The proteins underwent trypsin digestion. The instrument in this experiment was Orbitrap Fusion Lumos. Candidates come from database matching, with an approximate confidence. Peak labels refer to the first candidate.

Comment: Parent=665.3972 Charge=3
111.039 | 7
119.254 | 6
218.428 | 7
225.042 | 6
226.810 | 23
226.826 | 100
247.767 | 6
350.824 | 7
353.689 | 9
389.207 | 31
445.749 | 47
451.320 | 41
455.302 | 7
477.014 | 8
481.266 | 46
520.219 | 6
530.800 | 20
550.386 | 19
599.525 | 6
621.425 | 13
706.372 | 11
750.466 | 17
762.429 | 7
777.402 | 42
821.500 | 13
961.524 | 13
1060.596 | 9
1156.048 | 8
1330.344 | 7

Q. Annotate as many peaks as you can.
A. y1+ +K(tmtpro) at 451.320 | y2+ +V at 550.386 | y3+ +A at 621.425 | y4+ +E at 750.466 | y5+ +A at 821.500 | b4+ at 706.372 | b5+ +A at 777.402 | b7+ +LA at 961.524 | b8+ +V at 1060.596

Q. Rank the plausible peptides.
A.
- (tmtpro)-SNAEALAVIAEAVK(tmtpro) (confident)

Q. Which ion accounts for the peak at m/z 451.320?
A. The peak at m/z 451.320 is y1+: the last residue (K), charge 1+.

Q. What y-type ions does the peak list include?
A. y1, y2, y3, y4 and y5.